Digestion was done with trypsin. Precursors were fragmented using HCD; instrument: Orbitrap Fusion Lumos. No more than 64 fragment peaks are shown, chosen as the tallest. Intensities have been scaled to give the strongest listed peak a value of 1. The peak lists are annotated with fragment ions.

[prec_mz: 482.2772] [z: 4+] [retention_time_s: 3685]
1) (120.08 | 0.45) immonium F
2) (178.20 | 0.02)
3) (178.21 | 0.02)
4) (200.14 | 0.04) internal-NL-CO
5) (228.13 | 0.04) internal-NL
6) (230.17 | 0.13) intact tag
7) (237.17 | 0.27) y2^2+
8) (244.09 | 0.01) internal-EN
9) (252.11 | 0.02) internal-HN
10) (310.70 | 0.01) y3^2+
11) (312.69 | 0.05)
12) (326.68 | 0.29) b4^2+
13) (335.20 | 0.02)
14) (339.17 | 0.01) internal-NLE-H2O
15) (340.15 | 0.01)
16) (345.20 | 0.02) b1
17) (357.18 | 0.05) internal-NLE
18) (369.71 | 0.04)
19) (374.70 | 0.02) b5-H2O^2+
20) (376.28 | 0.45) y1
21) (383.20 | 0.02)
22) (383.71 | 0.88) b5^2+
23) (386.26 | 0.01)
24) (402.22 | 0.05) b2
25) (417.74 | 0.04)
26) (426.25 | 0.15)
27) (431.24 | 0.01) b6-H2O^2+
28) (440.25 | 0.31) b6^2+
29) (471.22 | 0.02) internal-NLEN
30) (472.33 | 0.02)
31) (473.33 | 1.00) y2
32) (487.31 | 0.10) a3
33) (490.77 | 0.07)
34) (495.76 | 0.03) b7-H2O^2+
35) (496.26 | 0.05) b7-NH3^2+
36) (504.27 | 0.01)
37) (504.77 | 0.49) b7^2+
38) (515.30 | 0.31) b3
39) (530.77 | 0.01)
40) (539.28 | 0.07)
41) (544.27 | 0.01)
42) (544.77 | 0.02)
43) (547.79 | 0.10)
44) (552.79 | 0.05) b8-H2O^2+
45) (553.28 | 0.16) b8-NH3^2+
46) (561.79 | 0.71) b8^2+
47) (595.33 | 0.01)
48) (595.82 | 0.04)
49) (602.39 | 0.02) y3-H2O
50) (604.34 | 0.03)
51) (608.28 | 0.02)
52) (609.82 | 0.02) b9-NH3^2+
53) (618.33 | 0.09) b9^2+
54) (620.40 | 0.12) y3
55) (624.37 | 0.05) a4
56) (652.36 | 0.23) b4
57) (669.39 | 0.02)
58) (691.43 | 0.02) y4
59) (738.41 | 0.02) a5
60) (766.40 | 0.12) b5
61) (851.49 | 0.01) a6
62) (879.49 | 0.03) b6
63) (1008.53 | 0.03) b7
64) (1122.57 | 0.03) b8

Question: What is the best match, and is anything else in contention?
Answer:
1. (+229.16)-DGIHNLENIAFPK(+229.16) | confident

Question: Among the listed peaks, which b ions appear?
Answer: b1, b2, b3, b4, b5, b6, b7, b8 and b9.

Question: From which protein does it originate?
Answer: Proteasome subunit beta type-2 (Psmb2, Q9R1P3), residues 186 to 198.

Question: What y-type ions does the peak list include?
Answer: y1, y2, y3 and y4.